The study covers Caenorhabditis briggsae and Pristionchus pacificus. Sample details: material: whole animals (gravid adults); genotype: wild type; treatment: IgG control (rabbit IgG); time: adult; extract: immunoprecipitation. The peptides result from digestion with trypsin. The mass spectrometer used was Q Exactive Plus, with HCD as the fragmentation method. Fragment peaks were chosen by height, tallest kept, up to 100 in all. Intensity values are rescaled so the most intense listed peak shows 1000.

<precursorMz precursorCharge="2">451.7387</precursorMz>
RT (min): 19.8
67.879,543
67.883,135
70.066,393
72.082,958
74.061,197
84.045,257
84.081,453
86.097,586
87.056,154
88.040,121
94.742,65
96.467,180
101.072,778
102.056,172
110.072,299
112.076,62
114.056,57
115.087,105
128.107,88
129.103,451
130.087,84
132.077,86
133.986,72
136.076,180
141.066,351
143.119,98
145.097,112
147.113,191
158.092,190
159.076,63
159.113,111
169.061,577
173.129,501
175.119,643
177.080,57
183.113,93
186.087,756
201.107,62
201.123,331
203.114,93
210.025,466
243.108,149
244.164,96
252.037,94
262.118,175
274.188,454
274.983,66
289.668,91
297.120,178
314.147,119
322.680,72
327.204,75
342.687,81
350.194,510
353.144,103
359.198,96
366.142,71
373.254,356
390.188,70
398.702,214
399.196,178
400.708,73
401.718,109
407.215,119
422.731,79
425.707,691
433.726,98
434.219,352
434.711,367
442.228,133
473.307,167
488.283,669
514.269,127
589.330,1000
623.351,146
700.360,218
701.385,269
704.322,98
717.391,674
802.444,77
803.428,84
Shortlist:
1. ANQTDVVR - 99%
Intensity explained: 45%
Bond coverage: 6 of 7
Annotation:
- y(1), 175.119
- y(2), 274.188
- y(3), 373.254
- y(4), 488.283
- y(5), 589.330
- y(6), 717.391
- y(6)^2, 359.198
- b(2), 186.087
- b(3), 314.147
- y(6)-NH3, 700.360
- y(6)-H2O^2, 350.194
- y(7)-H2O^2, 407.215
- b(2)-NH3, 169.061
- b(3)-NH3, 297.120
- a(2), 158.092
- imm V, 72.082
- imm T, 74.061
- imm Q-NH3, 84.045
- imm N, 87.056
- imm D, 88.040
- imm Q, 101.072